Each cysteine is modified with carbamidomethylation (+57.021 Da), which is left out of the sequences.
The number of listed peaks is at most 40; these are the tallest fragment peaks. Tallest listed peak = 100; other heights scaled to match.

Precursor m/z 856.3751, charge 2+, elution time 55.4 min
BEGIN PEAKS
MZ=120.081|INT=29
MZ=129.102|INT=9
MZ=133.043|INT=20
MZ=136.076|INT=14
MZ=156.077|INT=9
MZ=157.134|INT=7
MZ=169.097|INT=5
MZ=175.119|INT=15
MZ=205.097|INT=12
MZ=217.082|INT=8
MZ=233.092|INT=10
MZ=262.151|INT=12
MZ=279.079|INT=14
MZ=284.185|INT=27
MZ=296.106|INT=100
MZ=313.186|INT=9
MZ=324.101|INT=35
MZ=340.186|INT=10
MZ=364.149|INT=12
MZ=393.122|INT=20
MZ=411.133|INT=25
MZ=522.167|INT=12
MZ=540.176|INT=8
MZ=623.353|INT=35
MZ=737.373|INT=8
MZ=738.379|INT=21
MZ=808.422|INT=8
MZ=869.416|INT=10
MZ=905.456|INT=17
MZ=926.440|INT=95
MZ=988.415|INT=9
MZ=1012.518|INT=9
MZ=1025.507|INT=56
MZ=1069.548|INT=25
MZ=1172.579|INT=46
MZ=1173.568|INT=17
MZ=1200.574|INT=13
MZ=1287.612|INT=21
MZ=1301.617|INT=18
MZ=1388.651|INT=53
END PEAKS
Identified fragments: imm F (120.081); a1 (133.043); imm Y (136.076); y1 (175.119); internal SE (217.082); y2 (262.151); a2 (296.106); b2 (324.101); internal SEF (364.149); b3-H2O (393.122); b3 (411.133); b4-H2O (522.167); b4 (540.176); y5 (623.353); y6 (738.379); y7 (869.416); y8 (926.440); y9 (1025.507); y10 (1172.579); y11 (1301.617); y12 (1388.651)
Top hit: CYSEFVGMDTFLSR
P(correct): 99%
Modified residues: only the fixed ones; Molecular formula: C75H110N18O24S2; Share of listed intensity explained: 73%; Bonds covered: 10 of 13; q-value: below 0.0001; From protein: Pectinacetylesterase (MXAN_5485, Q1D145); Protein's organism: Myxococcus xanthus

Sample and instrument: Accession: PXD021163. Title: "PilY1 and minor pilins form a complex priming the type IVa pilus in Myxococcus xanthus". Sampled organism(s): Myxococcus xanthus DK 1622. Conditions of this sample: strain: DK1622 derivative. enzyme=trypsin. Spectrometer: Q Exactive.